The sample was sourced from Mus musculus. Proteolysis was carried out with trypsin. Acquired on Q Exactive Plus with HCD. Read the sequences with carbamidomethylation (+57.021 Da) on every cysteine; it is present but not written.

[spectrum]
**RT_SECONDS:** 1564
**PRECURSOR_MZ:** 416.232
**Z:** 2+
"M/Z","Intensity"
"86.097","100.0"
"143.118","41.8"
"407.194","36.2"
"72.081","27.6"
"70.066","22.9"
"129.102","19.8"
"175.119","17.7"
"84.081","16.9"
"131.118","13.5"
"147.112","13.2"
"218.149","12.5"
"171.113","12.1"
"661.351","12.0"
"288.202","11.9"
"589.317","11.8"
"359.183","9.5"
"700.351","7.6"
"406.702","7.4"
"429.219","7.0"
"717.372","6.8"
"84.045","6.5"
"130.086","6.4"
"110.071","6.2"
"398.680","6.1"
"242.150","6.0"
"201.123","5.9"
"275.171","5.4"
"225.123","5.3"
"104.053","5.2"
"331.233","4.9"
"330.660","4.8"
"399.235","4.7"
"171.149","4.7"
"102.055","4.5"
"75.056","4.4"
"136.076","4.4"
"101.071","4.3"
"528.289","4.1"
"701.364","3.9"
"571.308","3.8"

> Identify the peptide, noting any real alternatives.
KNEEALK
Posterior probability: 0.85
Other contenders: none found

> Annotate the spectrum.
86.097 -> imm L/I; 129.102 -> y1-H2O; 84.081 -> imm K-NH3; 147.112 -> y1; 589.317 -> y5; 84.045 -> imm E-H2O; 130.086 -> y1-NH3; 331.233 -> y3; 102.055 -> imm E; 571.308 -> y5-H2O

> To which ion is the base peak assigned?
m/z 86.097 is imm L/I: the immonium ion of leucine or isoleucine.

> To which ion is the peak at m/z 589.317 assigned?
The ion y5 accounts for m/z 589.317: the last 5 residues (EEALK), charge 1+.

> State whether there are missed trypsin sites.
1: after K1.

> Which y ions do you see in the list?
y1, y3 and y5.